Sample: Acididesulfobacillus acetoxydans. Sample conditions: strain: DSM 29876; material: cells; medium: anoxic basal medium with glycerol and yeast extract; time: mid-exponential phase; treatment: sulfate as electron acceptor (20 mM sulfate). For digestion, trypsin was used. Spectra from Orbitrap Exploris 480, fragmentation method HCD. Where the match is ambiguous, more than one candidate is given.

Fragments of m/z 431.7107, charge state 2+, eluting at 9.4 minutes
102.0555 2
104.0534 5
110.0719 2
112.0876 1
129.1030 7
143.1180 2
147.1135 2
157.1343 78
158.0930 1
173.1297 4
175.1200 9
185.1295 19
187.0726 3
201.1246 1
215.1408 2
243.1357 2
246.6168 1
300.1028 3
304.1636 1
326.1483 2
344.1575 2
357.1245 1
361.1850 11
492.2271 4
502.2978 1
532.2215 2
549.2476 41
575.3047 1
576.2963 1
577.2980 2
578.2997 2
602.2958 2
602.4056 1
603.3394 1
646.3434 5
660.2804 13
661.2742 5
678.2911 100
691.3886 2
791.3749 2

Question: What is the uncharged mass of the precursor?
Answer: M = (m/z − 1.00728) × 2 = 861.407 Da.

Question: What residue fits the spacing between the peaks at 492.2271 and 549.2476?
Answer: The spacing of 57.0205 matches glycine (G), whose residue mass is 57.0215.

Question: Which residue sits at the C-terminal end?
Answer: Arginine, symbol R.

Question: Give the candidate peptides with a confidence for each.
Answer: AIEGMGER 99%

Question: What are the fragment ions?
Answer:
mz,ion
175.12,y1
304.16,y2
361.19,y3
492.23,y4
246.62,y4^2
549.25,y5
678.29,y6
791.37,y7
185.13,b2
158.09,y1-NH3
344.16,y3-NH3
532.22,y5-NH3
660.28,y6-H2O
157.13,a2
187.07,int(EG)
215.14,int(IE-CO)
243.14,int(IE)
102.06,imm(E)
104.05,imm(M)
112.09,imm(R-NH3)

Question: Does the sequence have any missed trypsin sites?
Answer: There are none.

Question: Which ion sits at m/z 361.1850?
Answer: Assignment for m/z 361.1850: y3, i.e. the last 3 residues (GER), charge 1+.

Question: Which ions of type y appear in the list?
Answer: y1, y2, y3, y4, y5, y6 and y7.

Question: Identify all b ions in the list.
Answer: b2.